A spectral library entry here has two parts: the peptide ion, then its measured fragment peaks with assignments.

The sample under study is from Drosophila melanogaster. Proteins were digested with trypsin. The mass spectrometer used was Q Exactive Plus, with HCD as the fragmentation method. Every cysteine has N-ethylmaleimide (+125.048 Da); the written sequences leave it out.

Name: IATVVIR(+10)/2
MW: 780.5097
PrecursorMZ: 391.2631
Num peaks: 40
60.045 27
63.485 25
69.071 28
70.066 61
72.082 86 V immonium
74.061 22 T immonium
84.045 36
84.081 28
86.097 999 L/I immonium
110.072 45
120.081 27
129.103 52
130.087 20
136.076 52
143.118 36
147.113 37
149.024 66
157.134 280 a2
167.034 18
173.129 59 internal TV-CO
175.119 19
183.113 21 internal TV-H2O
185.128 274 b2
201.124 45 internal TV
223.064 22
224.063 19
254.150 31
286.177 22 b3
290.196 22 y5-H2O^2+
298.211 32 y2
325.715 122 y6-H2O^2+
357.067 21
360.736 32
382.257 56 precursor-H2O^2+
397.280 151 y3
496.348 80 y4
500.270 32
597.396 289 b6
650.423 46 y6-H2O
668.434 107 y6
Confidence: secure, 99%

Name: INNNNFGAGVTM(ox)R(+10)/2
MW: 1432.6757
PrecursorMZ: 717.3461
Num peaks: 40
129.103 262
136.076 575
137.117 138
147.113 180
175.119 191
185.128 309 y1
203.066 119
228.134 372 b2
229.093 189
234.145 150
249.160 510
277.155 173
321.177 525
369.213 119 y3-CH4SO
389.251 363
399.216 430
433.211 373 y3
434.261 120
525.303 185 y5-CH4SO
535.307 125
553.238 134 b5-NH3
553.316 141
589.300 495 y5
650.337 217
653.370 270
658.821 172
660.341 215 y6
684.334 999
698.385 180
700.305 214 b6-NH3
700.367 137
708.833 184 precursor-NH3^2+
800.430 162 y8-CH4SO
864.427 496 y8
892.435 164
936.416 162
978.469 310 y9
1092.517 178 y10
1206.558 204 y11
1331.569 216
Confidence: secure, 99%

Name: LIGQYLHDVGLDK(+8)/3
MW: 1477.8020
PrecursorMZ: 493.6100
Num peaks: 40
110.072 71 H immonium
120.081 88
136.076 148 Y immonium
137.104 83
137.117 102 y1-H2O
155.127 159 y1
169.061 107
183.149 73
185.128 55
186.088 333 internal GQ
187.108 91
199.181 999 a2
227.176 152 b2
249.160 142
270.154 152 y2
349.151 199 internal GQY
354.736 128
396.211 86 y7^2+
435.272 76
440.260 86 y4
498.328 75
534.285 170 y9^2+
539.328 119 y5
550.299 69
589.803 59 y10-NH3^2+
618.313 59 y11-NH3^2+
621.336 61
626.322 47
626.825 939 y11^2+
633.299 125
654.356 112 y6
683.366 217 y12^2+
708.464 150
714.320 56
735.378 60
791.414 296 y7
904.497 143 y8
983.495 51
1067.562 159 y9
1098.522 47
Confidence: secure, 99%

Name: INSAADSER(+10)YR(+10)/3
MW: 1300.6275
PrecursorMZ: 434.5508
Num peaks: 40
90.095 60
97.239 33
110.072 44
129.103 150
137.117 36
159.077 37 internal SA
183.113 83
185.127 87 y1
200.140 41 a2
211.108 63 b2-NH3
215.103 56
228.135 105 b2
243.098 39
252.109 38
257.653 37 y3^2+
288.203 118
331.687 34
365.691 225 y5^2+
371.192 34
396.188 38
400.219 47
403.230 59
422.851 57
423.206 43 y6^2+
426.220 60
428.526 63
458.723 169 y7^2+
494.242 134 y8^2+
513.302 56
528.753 54 y9-H2O^2+
537.259 84
537.758 921 y9^2+
577.261 42
585.772 170 y10-H2O^2+
586.267 433 y10-NH3^2+
594.279 135
594.780 999 y10^2+
628.329 79
639.238 34
827.380 39
Confidence: secure, 99%